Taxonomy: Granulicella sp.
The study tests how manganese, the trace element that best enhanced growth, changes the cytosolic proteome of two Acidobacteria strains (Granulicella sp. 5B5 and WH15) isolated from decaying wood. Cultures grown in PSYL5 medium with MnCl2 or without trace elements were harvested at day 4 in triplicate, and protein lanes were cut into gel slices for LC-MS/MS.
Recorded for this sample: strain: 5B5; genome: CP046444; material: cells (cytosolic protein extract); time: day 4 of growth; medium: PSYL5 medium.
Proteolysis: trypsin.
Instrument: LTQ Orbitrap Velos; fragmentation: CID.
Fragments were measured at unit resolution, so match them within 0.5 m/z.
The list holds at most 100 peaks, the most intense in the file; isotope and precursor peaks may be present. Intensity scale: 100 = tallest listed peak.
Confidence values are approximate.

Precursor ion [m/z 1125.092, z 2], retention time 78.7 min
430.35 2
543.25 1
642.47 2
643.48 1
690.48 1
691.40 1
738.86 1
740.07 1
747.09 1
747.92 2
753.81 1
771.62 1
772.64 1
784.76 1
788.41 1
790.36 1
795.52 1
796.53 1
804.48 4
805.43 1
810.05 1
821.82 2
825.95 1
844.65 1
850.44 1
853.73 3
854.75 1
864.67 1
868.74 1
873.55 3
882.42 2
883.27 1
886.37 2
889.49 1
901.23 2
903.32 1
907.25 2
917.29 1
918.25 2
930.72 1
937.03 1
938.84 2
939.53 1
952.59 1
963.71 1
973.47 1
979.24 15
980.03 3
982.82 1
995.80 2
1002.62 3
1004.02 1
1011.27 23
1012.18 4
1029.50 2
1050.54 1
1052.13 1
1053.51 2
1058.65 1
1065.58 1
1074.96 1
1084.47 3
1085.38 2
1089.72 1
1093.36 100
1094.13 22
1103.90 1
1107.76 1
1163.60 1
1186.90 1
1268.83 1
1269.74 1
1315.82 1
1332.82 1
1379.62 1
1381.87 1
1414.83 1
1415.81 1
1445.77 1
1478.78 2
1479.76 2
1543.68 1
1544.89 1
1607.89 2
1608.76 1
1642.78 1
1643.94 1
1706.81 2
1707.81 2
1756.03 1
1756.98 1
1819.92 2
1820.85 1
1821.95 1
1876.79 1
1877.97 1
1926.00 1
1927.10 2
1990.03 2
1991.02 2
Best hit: LDGEEFLIM[+15.9949]REEEVLGILK [confident]
Mods: oxidation on M9 | Calculated monoisotopic mass: 2248.1661 Da | Matched intensity: 14% | Backbone bonds with an ion: 6 of 18 | Neutral mass: 2248.169 Da | Order not fixed by the main ion series: L1-D2, G3-E5, F6-L7, I8-E13, G16-K19
Fragment annotation: [(1011.27, "y17^2"), (804.48, "b7"), (853.73, "y14^2"), (1607.89, "b13"), (1819.92, "b15"), (1706.81, "b14"), (1707.81, "b14 M+1"), (805.43, "b7 M+1"), (1608.76, "b13 M+1"), (1820.85, "b15 M+1")]